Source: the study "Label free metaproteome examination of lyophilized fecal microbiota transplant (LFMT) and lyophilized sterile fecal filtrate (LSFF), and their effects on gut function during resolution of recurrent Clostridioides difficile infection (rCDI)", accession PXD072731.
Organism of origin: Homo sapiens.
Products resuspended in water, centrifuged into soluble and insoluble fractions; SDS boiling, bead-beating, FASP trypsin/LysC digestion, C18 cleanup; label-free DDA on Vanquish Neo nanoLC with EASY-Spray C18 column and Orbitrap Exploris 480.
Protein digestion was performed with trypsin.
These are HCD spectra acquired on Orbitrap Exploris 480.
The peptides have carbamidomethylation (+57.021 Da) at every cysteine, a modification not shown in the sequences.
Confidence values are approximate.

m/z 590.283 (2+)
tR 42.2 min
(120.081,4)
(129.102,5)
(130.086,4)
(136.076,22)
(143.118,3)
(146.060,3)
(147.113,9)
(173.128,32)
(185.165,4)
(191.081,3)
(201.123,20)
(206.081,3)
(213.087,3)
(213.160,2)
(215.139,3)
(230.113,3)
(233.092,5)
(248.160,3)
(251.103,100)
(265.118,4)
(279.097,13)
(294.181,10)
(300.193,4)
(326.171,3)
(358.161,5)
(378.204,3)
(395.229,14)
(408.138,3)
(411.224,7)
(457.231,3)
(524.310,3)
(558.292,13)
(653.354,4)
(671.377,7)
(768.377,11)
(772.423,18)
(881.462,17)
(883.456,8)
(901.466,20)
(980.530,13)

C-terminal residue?
The residue is lysine (K).

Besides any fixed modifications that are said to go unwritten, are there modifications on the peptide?
No, nothing to report.

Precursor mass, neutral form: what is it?
That works out to 1178.551 Da: (m/z − 1.00728) × 2.

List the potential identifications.
- DYETLYTFK, 99%

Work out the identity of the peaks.
imm. F 120.081
y1-H2O+ 129.102
y1-NH3+ 130.086
imm. Y 136.076
y1+ 147.113
int. TL 215.139
a2+ 251.103
int. YT 265.118
b2+ 279.097
y2+ 294.181
y3-NH3+ 378.204
y3+ 395.229
b3+ 408.138
y4+ 558.292
y5+ 671.377
y6+ 772.423
y7-H2O+ 883.456
y7+ 901.466

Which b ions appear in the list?
b2 and b3.

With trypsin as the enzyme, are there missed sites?
Zero.

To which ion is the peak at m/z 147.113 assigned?
For m/z 147.113, the assignment is y1+: the last residue (K), charge 1+.

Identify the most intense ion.
m/z 251.103 = a2+; the first 2 residues (DY), charge 1+, minus CO.